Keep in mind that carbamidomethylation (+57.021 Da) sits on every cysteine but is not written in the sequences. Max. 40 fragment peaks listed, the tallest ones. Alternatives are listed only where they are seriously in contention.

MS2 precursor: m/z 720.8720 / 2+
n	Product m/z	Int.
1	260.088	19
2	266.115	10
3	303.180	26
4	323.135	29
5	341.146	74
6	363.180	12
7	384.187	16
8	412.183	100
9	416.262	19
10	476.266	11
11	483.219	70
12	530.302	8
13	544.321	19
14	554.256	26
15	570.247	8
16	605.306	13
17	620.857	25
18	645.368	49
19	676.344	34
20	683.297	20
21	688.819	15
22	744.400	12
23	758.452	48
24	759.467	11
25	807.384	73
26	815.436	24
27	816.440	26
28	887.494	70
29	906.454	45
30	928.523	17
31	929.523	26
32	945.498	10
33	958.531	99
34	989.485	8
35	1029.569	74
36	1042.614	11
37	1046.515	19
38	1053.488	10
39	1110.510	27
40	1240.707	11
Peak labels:
* 266.115 = b3-H2O+
* 303.180 = y3+
* 323.135 = b4-H2O+
* 341.146 = b4+
* 384.187 = a5+
* 412.183 = b5+
* 416.262 = y4+
* 483.219 = b6+
* 544.321 = y5+
* 554.256 = b7+
* 645.368 = y6+
* 683.297 = b8+
* 758.452 = y7+
* 887.494 = y8+
* 958.531 = y9+
* 1029.569 = y10+
Top candidate: (-17.03)-QATGAAAELTQLAGR
Confidence in the match: 0.90
Mods: cyclisation to pyroglutamate on the N-terminus; Calculated monoisotopic mass: 1439.7369 Da; Intensity explained: 61%; Order taken from the database: Q1-G4, A13-R15
Probably mixed in: GSDAGM(+15.99)VMAELMGR, 2+, precursor 720.82. Ions: b3+ 260.088, y3+ 363.180, y4+ 476.266, y5+ 605.306, y6+ 676.344, y7+ 807.384, y8+ 906.454, y9+ 1053.488, y10+ 1110.510

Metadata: Species sampled: Myxococcus xanthus DK 1622. The digest was prepared with trypsin. Data were collected with HCD fragmentation on Orbitrap Exploris 480.